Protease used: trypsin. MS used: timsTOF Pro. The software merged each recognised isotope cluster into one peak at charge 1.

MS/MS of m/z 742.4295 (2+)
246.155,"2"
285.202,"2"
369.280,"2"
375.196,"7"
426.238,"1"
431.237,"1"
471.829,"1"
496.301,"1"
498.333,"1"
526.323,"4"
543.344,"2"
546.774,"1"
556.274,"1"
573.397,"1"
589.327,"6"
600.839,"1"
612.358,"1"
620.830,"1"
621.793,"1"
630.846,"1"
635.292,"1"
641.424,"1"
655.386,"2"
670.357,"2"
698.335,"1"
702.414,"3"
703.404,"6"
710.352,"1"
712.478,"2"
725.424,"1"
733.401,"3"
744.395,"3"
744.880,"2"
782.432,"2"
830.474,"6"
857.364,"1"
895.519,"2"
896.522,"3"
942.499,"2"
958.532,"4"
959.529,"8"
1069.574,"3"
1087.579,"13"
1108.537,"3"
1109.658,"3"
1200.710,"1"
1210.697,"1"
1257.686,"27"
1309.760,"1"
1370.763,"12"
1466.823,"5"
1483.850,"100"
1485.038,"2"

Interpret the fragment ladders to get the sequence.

A neutral mass of 1482.844 Da follows from the precursor at m/z 742.4295 with charge 2+.

y ladder, read from the C-terminal end, beginning with water plus a proton (19.018):
y2 246.155: +227.137 = a gap, perhaps A + R, or L/I + N, or Q + V
y3 375.196: +129.041 = E
y? 589.327: +214.131 = a gap, perhaps L/I + T
y? 702.414: +113.087 = L/I
y? 830.474: +128.060 = Q
y? 958.532: +128.058 = Q
y? 1087.579: +129.047 = E
y? 1257.686: +170.107 = a gap, perhaps A + V, or G + L/I
y? 1370.763: +113.077 = L/I
Mass difference, last y ion to MH+: 113.09 = L/I

b fragments, read from the N-terminus, starting with one proton (1.007):
b? 526.323: +525.316 = a gap that this step does not resolve
b? 782.432: +256.109 = a mass that would fit Q + Q
b? 895.519: +113.087 = L/I
b? 1109.658: +214.139 = a gap, perhaps L/I + T
What remains between the final b ion and the whole peptide (MH+, less water)? 356.18 = a gap that this step does not resolve

Combined: LL[170.107 Da]EQQL[214.139 Da]E[227.137 Da]. These steps give only the mass of each gap. Read L as L or I.

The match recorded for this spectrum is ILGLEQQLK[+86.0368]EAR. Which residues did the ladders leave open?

GL weighs 170.106, for the gap of 170.107.
K[+86.0368] weighs 214.132, for the gap of 214.139.
AR weighs 227.138, for the gap of 227.137.
The whole peptide comes to 1482.841 Da, against 1482.844 measured.

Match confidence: 90%
Matched peaks: 246.155 y2 | 375.196 y3 | 526.323 b5 | 589.327 y4 | 600.839 y9(2+) | 620.830 y10-NH3(2+) | 702.414 y5 | 782.432 b7 | 830.474 y6 | 895.519 b8 | 958.532 y7 | 1069.574 y8-H2O | 1087.579 y8 | 1109.658 b9 | 1257.686 y10 | 1309.760 b11 | 1370.763 y11 | 1483.850 prec